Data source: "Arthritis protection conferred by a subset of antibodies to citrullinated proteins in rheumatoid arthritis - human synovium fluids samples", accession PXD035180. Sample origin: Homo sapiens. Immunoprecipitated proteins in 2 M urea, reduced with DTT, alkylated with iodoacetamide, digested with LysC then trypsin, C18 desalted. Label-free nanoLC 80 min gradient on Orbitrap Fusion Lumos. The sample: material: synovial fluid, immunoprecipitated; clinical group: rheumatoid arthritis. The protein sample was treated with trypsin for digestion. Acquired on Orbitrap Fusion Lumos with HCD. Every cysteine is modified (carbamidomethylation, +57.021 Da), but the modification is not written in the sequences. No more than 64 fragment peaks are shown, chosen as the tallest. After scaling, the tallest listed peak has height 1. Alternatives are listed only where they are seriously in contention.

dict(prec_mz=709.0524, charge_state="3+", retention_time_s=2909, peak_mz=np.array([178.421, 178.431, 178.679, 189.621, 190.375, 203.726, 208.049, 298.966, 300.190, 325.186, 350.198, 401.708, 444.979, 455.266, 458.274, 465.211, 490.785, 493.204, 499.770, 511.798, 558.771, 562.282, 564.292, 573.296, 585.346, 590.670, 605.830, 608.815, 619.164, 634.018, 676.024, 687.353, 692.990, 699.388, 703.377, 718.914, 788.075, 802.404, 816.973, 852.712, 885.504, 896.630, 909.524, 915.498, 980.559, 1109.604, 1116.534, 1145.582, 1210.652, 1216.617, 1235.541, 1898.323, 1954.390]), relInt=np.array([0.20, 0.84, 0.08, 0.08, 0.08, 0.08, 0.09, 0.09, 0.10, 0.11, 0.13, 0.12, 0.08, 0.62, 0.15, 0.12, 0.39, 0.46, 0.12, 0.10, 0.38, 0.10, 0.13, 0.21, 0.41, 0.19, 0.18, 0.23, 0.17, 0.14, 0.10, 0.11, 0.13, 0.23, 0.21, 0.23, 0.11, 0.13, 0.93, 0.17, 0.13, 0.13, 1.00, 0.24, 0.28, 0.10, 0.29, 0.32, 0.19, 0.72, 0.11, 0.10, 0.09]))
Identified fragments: y5 at 585.346; y6 at 699.388; y6++ at 350.198; y8 at 909.524; y8++ at 455.266; y9 at 980.559; y9++ at 490.785; y10 at 1109.604; y11 at 1210.652; y11++ at 605.830; y13++ at 718.914; y15++ at 816.973; y16++ at 885.504; y16+++ at 590.670; b4 at 493.204; b7 at 802.404; b7++ at 401.708; b8 at 915.498; b10 at 1145.582; b10++ at 573.296; b11 at 1216.617; b11++ at 608.815; b9-H2O++ at 499.770; b10-H2O++ at 564.292; a4 at 465.211; precursor-NH3+++ at 703.377; internal PLN at 325.186
Suggested sequence: PEEHPVLLTEAPLNPKANR (confidence 0.99)
PTMs: none
Elemental formula: C94H153N27O29
Monoisotopic mass: 2124.1328 Da
Share of listed intensity explained: 66%
Backbone bonds with an ion: 10 of 18
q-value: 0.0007
Observed mass: 2124.135 Da
Order not shown by the fragments: P1-E3, P5-V6, P12-L13, P15-R19